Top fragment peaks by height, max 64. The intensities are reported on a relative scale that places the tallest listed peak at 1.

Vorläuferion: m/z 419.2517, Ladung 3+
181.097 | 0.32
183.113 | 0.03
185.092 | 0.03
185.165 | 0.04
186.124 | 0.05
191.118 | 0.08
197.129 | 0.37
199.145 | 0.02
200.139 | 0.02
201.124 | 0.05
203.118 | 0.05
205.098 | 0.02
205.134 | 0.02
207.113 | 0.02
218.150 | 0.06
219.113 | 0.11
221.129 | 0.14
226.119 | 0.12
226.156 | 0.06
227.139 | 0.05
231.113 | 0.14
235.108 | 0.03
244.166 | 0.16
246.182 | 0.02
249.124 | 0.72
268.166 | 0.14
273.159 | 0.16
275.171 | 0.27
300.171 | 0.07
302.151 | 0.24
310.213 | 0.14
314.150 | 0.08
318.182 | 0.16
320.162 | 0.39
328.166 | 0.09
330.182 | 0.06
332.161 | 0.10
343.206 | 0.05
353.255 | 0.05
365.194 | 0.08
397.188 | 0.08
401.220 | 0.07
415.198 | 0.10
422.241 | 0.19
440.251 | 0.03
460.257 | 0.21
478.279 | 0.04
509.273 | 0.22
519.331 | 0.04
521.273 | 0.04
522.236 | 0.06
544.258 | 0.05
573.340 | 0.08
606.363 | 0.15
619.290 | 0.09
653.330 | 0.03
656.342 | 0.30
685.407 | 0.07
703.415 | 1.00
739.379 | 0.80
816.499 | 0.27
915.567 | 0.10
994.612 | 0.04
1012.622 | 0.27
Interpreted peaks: 703.415 is y6+, 1012.622 is y9+, 816.499 is y7+, 460.257 is PSFK internal, 422.241 is b5-H2O+, 244.166 is y2+, 606.363 is y5+, 310.213 is PVL internal, 268.166 is APV internal, 226.119 is b3-H2O+, 332.161 is PSF internal, 915.567 is y8+, 314.150 is PSF-H2O internal, 685.407 is y6-H2O+, 226.156 is y2-H2O+, 227.139 is y2-NH3+, 343.206 is y6-H2O++, 519.331 is y4+, 994.612 is y9-H2O+, 440.251 is b5+
Assignment: ATAPVLPSFKPK
How sure: confident, 99%
Elemental formula: C60H98N14O15
Monoisotopic mass: 1254.7336 Da
Mass error: -0.3 ppm
Share of listed intensity explained: 36%
Bonds covered: 7 of 11
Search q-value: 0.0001
Species: Saccharomyces cerevisiae
Residues the ladder does not order: A1-A3, F9-K10, P11-K12

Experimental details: Organism of origin: Saccharomyces cerevisiae. Sample details: material: affinity pull-down eluate. The proteins had been digested by trypsin. MS instrument: Orbitrap Fusion Lumos. Peaks come from MaxQuant's processed lists, in which most multiply charged fragments are given as 1+.